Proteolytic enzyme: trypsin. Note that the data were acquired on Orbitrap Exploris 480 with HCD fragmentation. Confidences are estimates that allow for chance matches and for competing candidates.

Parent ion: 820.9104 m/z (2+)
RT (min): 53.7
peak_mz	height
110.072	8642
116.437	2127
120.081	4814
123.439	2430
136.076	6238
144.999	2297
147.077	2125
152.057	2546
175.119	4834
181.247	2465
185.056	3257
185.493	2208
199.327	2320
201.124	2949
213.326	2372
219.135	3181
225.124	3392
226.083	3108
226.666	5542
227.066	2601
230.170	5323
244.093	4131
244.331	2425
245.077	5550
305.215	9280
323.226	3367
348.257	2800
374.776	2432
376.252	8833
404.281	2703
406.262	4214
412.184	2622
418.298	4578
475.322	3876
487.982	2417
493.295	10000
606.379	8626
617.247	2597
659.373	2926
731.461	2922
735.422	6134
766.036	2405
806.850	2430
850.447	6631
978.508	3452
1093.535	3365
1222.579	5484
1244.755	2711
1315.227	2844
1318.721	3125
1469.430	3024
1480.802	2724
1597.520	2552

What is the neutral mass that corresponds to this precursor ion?
(m/z − 1.00728) × 2 = 1639.806 Da.

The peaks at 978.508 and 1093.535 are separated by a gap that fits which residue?
The residue matching the gap of 115.027 is aspartate (D), residue mass 115.027.

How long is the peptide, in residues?
12 residues.

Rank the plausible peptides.
[+304.2071]-TSIEDQDELSSL, probability 0.99

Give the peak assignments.
219.135 y2; 406.262 b1; 493.295 b2; 606.379 b3; 735.422 b4; 850.447 b5; 978.508 b6; 1093.535 b7; 1222.579 b8; 201.124 y2-18; 305.215 whole tag